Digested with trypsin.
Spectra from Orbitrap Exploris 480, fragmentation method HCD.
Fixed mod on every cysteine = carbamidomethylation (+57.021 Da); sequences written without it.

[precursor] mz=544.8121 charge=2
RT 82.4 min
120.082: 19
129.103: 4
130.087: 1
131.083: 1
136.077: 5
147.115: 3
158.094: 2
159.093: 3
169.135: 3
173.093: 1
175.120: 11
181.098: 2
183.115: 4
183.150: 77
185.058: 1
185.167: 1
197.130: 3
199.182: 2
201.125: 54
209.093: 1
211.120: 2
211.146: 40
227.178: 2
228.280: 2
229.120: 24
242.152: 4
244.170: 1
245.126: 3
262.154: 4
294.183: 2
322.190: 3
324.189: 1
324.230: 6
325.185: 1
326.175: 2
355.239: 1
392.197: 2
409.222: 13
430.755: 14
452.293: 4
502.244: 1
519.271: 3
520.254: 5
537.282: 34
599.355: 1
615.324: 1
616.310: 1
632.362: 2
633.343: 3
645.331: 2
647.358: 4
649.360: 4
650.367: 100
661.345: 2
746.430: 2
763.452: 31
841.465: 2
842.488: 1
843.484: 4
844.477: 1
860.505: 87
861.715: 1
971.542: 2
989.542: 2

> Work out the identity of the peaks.
175.120  y1
262.154  y2
409.222  y3
537.282  y4
650.367  y5
763.452  y6
860.505  y7
430.755  y7^2
989.542  y8
229.120  b2
326.175  b3
158.094  y1-NH3
245.126  y2-NH3
392.197  y3-NH3
519.271  y4-H2O
520.254  y4-NH3
632.362  y5-H2O
633.343  y5-NH3
746.430  y6-NH3
842.488  y7-H2O
843.484  y7-NH3
971.542  y8-H2O
201.125  a2
183.150  int(PI-CO)
199.182  int(II-CO)
211.146  int(PI)
227.178  int(II)
242.152  int(IQ)
324.230  int(PII)
355.239  int(IIQ)
452.293  int(PIIQ)
599.355  int(PIIQF)
120.082  Imm-F

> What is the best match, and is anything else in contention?
VEPIIQFSR (almost certain, 99%)

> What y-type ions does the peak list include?
y1, y2, y3, y4, y5, y6, y7 and y8.

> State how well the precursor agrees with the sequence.
Expected m/z 544.8086; deviation +6.5 ppm.

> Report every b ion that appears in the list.
b2 and b3.